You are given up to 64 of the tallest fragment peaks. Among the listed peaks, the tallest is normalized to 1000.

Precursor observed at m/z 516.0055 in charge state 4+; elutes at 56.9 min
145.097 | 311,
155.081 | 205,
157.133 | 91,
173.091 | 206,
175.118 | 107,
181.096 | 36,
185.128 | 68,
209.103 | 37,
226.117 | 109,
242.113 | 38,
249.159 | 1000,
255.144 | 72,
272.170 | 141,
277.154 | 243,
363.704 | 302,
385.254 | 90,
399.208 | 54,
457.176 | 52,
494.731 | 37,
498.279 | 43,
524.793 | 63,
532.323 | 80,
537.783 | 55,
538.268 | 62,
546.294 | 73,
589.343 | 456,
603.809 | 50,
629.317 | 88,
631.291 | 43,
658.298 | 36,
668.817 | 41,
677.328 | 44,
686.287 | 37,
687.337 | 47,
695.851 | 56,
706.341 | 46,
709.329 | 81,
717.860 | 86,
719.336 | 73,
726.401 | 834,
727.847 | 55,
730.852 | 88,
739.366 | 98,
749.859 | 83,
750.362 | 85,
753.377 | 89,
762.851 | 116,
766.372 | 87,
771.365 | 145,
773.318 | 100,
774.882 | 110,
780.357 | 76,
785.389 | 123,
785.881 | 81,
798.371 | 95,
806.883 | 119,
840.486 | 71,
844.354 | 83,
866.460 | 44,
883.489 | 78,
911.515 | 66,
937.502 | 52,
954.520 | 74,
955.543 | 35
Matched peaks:
y_1 +R: 175.12
y_2 +P: 272.17
y_3 +L: 385.25
y_4 +F: 532.32
y_5 +G: 589.34
y_6 +H: 726.40
y_6++: 363.70
y_7 +R[Deamidated]: 883.49
y_8 +A: 954.52
y_9++ +H: 546.29
y_10++ +D: 603.81
y_11++ +M[Oxidation]: 677.33
y_12++ +T: 727.85
y_13++ +S: 771.37
y_14++ +A: 806.88
b_2 +YL: 277.15
y_2-NH3: 255.14
y_7-NH3: 866.46
y_8-NH3: 937.50
y_9-NH3++: 537.78
y_11-NH3++: 668.82
y_12-CH4SO++: 695.85
y_12-NH3++: 719.34
y_13-CH4SO++: 739.37
y_13-NH3++: 762.85
y_14-CH4SO++: 774.88
y_14-NH3++: 798.37
a_2: 249.16
int(AT-CO): 145.10
int(AT-H2O): 155.08
int(LA-CO): 157.13
int(AT): 173.09
int(LA): 185.13
int(HA): 209.10
Candidate sequences:
- YLATASTM[Oxidation]DHAR[Deamidated]HGFLPR - strong
Modifications: oxidation on M8 and citrullination on R12; Formula: C90H137N27O27S; Precursor mass error: +1.5 ppm; Share of listed intensity explained: 74%; Bond coverage: 15 of 17; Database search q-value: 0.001; Measured neutral mass: 2059.993 Da; Residues the ladder does not order: Y1-L2, A3-T4

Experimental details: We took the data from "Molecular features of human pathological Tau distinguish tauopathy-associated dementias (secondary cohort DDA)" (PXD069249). The origin of the sample is Homo sapiens. Conditions of this sample: material: brain tissue, Brodmann area 39; extract: sarkosyl-insoluble fraction; clinical group: corticobasal degeneration. Digestion of the proteins employed trypsin. These are HCD spectra acquired on Q Exactive HF.